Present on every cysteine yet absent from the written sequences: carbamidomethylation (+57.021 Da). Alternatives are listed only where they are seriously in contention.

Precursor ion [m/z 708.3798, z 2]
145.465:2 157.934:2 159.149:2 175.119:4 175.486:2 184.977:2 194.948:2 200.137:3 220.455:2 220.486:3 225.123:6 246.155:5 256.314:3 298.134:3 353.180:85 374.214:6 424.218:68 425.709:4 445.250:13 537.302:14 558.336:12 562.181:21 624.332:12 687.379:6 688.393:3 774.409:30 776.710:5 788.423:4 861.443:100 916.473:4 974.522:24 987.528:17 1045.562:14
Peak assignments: y1 at 175.119 | y2 at 246.155 | y3 at 374.214 | y4 at 445.250 | y5 at 558.336 | y6 at 687.379 | y7 at 774.409 | y8 at 861.443 | y9 at 974.522 | y10 at 1045.562 | b2-H2O at 225.123 | b3-H2O at 353.180 | b4-H2O at 424.218 | b5-H2O at 537.302 | b6-H2O at 624.332
Candidate: Q[Deamidated]LQALSSELAQAR - very high
Calculated mass: 1414.7416 Da
Precursor mass error: +2.4 ppm
Matched intensity: 83%
Backbone bonds with an ion: 10 of 12
From protein: Radixin (RDX, P35241)
Taxon: Homo sapiens
Residues whose order the peaks leave open: Q1-Q3

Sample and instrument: The sample originates from Homo sapiens. Experimental condition: strain: NB4; material: cells; medium: RPMI-1640; method: label-free nanoLC-MS/MS, Q Exactive, Top10 HCD. Digest: trypsin. Peptides were fragmented with HCD.